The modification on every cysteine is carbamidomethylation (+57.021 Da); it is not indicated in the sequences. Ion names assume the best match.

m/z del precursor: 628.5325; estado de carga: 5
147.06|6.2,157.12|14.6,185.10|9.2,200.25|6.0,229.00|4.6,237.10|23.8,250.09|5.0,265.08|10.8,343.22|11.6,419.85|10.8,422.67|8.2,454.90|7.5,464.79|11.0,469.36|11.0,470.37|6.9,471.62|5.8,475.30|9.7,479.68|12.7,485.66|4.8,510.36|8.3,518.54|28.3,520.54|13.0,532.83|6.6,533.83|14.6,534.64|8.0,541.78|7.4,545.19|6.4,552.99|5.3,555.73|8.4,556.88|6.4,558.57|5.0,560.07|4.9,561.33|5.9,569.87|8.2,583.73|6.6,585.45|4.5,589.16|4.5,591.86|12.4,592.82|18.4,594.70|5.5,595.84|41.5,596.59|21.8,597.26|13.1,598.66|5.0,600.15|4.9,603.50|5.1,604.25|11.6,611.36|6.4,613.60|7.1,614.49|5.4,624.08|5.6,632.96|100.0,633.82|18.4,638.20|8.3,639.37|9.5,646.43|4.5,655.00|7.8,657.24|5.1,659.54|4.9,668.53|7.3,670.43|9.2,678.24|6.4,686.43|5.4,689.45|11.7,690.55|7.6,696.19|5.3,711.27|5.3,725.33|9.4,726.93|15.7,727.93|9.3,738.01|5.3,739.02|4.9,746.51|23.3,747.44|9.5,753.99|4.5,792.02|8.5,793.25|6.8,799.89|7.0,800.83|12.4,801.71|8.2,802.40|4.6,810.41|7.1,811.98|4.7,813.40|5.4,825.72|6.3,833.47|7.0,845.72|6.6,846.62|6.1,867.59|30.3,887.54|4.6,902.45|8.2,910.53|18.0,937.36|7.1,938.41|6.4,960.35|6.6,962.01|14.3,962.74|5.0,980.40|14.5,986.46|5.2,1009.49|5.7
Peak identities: 157.12 -> a2 or y1-H2O, 185.10 -> b2, 469.36 -> y8++, 533.83 -> y9++, 632.96 -> y11++, 689.45 -> y12++, 725.33 -> b15++, 746.51 -> y13++, 910.53 -> y16++, 962.01 -> y27+++
Candidate peptides:
- IAADGEGASHLVVVEAQNLPTEHDARLVAR (very high, 99%)
Mods: none; Error: +1.4 ppm; Backbone bonds with an ion: 9 of 29; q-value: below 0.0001; Neutral mass: 3137.626 Da; Order taken from the database: I1-A2, D4-V14, A16-Q17, P20-T21, H23-R30

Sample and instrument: Material from Filifactor alocis was analysed. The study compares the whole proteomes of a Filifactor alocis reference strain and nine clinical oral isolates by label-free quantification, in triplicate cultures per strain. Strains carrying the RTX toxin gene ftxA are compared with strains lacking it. Experimental condition: material: cells; medium: fastidious anaerobe agar; time: 3 days; extract: tryptic digest (PreOmics iST). Enzymatic digestion was performed using trypsin. Setup: Orbitrap Fusion, HCD. MS2 resolution: low (0.5 m/z tolerance).